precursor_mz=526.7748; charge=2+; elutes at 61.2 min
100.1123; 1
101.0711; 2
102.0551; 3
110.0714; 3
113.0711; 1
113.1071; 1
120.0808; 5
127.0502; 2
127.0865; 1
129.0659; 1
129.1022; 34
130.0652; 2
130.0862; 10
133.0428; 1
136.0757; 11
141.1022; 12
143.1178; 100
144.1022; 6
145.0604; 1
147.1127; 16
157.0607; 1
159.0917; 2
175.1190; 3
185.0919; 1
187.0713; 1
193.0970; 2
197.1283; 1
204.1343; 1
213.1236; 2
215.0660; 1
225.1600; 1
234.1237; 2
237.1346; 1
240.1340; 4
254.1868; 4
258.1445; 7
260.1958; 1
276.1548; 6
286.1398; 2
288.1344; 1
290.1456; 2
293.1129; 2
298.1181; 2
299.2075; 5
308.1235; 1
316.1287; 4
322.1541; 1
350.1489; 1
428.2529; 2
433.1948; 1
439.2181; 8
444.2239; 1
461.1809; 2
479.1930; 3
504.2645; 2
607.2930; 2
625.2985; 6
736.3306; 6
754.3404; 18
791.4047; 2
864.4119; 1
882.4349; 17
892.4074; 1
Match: (cam)-IKEWYEK (0.90)
Modified residues: carbamidomethylation on the N-terminus
Theoretical neutral mass: 1051.5338 Da
Precursor error: +1.1 ppm
Matched intensity: 77%
Observed mass: 1051.535 Da
Residues whose order the peaks leave open: none
Interpreted peaks: immonium E (102.0551), y1-H2O (129.1022), y1-NH3 (130.0862), immonium Y (136.0757), a1 (143.1178), y1 (147.1127), immonium W (159.0917), y2-H2O (258.1445), y2 (276.1548), EW-CO internal (288.1344), YE internal (293.1129), EW-H2O internal (298.1181), b2 (299.2075), EW internal (316.1287), WY-CO internal (322.1541), WY internal (350.1489), b3 (428.2529), y3 (439.2181), KEW internal (444.2239), EWY-H2O internal (461.1809), EWY internal (479.1930), y4-H2O (607.2930), y4 (625.2985), y5-H2O (736.3306), y5 (754.3404), y6 (882.4349)

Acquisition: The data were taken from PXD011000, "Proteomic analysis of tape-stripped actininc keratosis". Source organism: Homo sapiens. The proteins had been digested by trypsin. Recorded with HCD fragmentation (instrument: Q Exactive).